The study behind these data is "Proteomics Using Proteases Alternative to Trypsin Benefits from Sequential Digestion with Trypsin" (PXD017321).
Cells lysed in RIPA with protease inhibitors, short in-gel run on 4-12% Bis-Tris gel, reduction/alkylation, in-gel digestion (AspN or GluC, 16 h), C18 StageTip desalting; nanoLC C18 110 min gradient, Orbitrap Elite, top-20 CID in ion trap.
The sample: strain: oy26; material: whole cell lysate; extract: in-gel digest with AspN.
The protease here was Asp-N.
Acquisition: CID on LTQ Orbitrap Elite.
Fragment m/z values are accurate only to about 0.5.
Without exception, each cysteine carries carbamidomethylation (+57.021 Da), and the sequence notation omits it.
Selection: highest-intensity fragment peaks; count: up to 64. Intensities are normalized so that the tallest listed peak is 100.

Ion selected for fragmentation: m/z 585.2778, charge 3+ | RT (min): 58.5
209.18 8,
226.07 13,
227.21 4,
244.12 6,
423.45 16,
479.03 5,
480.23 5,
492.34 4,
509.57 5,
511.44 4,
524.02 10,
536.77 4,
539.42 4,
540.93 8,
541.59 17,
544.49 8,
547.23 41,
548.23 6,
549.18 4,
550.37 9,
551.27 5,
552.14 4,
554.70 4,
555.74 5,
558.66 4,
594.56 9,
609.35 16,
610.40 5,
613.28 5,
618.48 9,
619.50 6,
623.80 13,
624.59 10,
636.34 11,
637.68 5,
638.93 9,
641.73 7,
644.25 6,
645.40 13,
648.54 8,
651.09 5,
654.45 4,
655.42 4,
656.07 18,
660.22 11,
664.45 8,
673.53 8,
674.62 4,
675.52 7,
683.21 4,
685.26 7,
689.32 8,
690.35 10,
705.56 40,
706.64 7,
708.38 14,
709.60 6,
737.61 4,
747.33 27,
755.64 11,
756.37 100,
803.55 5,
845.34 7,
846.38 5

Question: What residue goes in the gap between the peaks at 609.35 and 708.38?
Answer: The spacing comes out at 99.03. That corresponds to valine (V), residue mass 99.07.

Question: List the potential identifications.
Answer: DKTYCLQHVEKEGF
Certainty: 99%

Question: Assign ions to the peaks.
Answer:
ion	m/z
y5	609.35
y6	708.38
y7	845.34
y7++	423.45
y10++	623.80
y11++	705.56
y13+++	547.23
b2	244.12
b8++	524.02
y6-H2O	690.35
b2-H2O	226.07
y5 M+1	610.40

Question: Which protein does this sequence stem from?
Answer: Phosphomannomutase (pmm1, Q9UTJ2), residues 198 to 211.

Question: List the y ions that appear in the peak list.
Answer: y5, y6, y7, y10, y11 and y13.

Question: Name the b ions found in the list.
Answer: b2 and b8.

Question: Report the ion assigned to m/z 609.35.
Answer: m/z 609.35 is identified as y5, representing the last 5 residues (EKEGF), charge 1+.